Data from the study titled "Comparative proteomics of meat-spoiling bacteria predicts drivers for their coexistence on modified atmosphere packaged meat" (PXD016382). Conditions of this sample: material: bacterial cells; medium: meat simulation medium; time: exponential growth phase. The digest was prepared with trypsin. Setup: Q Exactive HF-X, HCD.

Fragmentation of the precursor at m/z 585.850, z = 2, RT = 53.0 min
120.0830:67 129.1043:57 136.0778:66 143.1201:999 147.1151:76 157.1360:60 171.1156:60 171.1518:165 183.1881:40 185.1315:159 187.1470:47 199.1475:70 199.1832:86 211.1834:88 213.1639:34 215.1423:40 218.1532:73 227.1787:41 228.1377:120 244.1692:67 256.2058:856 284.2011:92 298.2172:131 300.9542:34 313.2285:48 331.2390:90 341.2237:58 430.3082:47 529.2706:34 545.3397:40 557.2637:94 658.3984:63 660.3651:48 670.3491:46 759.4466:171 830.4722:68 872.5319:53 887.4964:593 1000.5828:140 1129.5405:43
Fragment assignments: 129.1043 is y1-H2O; 143.1201 is a1; 147.1151 is y1; 157.1360 is int. IA-CO; 171.1156 is b1; 185.1315 is int. IA; 213.1639 is int. VI; 218.1532 is y2; 228.1377 is int. LGG; 256.2058 is a2; 284.2011 is b2; 313.2285 is a3; 331.2390 is y3; 341.2237 is b3; 430.3082 is y4; 545.3397 is y5; 660.3651 is y6; 830.4722 is y8; 887.4964 is y9; 1000.5828 is y10
Hits: {"(+57.02)-LLGGIDDVIAK": 0.85}
PTMs: carbamidomethylation on the N-terminus; Chemical formula: C52H91N13O17; Calculated mass: 1169.6656 Da; Matched intensity: 72%; Cleavages seen: 9 of 10; From protein: ATP synthase subunit beta (atpD, A0A2X0QPK8); Protein positions: 458-468; Taxon: Brochothrix thermosphacta; Neutral mass: 1169.685 Da; Residues whose order the peaks leave open: G4-I5